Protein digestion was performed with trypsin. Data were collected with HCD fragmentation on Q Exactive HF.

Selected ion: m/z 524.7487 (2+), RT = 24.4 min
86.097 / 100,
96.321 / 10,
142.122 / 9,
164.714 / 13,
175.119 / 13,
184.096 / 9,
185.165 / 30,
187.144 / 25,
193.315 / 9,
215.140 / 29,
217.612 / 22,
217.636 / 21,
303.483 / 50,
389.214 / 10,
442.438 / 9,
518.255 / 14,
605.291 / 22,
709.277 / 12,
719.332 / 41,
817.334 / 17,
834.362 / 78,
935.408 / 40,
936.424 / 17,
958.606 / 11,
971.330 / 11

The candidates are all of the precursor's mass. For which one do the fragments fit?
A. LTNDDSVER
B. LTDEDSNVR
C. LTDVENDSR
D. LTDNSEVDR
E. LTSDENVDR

Final answer: D, LTDNSEVDR.

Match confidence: 0.99
Explained peaks: 175.119 y1; 389.214 y3; 518.255 y4; 605.291 y5; 719.332 y6; 834.362 y7; 935.408 y8; 215.140 b2; 817.334 y7-NH3; 187.144 a2; 86.097 imm(L/I)